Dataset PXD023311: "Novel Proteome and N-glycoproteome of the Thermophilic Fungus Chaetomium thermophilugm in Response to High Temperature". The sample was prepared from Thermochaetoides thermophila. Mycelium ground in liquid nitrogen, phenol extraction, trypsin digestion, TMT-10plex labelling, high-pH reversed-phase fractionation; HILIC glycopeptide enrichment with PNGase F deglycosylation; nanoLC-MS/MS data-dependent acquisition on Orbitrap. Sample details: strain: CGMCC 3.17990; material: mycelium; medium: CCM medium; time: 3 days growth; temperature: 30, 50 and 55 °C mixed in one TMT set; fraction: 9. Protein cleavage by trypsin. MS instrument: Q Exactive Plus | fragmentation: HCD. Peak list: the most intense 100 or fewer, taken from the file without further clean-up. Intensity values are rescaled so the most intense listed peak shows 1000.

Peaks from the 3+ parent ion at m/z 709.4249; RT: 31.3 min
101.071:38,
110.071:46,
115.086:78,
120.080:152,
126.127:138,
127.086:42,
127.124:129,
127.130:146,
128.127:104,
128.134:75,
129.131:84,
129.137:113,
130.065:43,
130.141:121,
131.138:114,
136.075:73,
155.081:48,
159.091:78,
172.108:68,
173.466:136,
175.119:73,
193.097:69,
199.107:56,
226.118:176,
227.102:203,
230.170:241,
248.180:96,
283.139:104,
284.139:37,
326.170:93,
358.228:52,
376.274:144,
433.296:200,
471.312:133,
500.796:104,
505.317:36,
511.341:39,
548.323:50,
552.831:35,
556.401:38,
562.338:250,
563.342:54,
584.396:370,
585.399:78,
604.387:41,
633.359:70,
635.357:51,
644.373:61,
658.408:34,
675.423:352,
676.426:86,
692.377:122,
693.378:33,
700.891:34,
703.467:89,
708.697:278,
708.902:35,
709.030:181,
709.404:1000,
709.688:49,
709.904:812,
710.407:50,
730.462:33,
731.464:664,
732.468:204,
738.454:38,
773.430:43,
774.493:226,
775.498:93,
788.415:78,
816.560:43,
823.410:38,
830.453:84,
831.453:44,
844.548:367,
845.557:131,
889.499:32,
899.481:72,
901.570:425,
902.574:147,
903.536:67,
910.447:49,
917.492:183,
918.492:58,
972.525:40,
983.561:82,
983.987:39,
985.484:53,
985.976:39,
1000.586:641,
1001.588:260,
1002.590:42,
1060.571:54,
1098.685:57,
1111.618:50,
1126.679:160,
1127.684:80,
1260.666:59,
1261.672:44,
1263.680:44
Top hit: [TMT6plex]-AGLIFIGPQPEVIE[Carbamidomethyl]K[TMT6plex]
Estimated probability: 75%
Alternative assignments: something unlisted (25%)
Precursor neutral mass: 2125.253 Da
Peak annotations:
| m/z | ion |
|---|---|
| 731.464 | b5 |
| 1000.586 | y6 |
| 901.570 | b7 |
| 584.396 | b4 |
| 844.548 | b6 |
| 675.423 | y3 |
| 1001.588 | y6 isotope |
| 562.338 | y2 |
| 230.170 | intact tag |
| 774.493 | y4 |
| 732.468 | b5 isotope |
| 227.102 | PE internal |
| 226.118 | PQ internal |
| 1126.679 | b9 |
| 120.080 | imm(F) |
| 902.574 | b7 isotope |
| 127.130 | reporter ion |
| 376.274 | y1 |
| 126.127 | reporter ion |
| 471.312 | b3 |
| 845.557 | b6 isotope |
| 127.124 | reporter ion |
| 130.141 | reporter ion |
| 131.138 | reporter ion |
| 129.137 | reporter ion |
| 500.796 | y6²⁺ |
| 283.139 | GPQ internal |
| 128.127 | reporter ion |
| 326.170 | PEV internal |
| 775.498 | y4 isotope |
| 703.467 | a5 |
| 676.426 | y3 isotope |
| 129.131 | reporter ion |
| 983.561 | y6-NH3 |
| 1127.684 | b9 isotope |
| 585.399 | b4 isotope |
| 128.134 | reporter ion |
| 903.536 | y5 |
| 1098.685 | a9 |
| 199.107 | PE-CO internal |
| 563.342 | y2 isotope |
| 358.228 | b2 |
| 1111.618 | y7-NH3 |
| 155.081 | GP internal |
| 1002.590 | y6 2nd isotope |
| 127.086 | GP-CO internal |
| 101.071 | imm(Q) |
| 556.401 | a4 |
| 284.139 | GPQ internal isotope |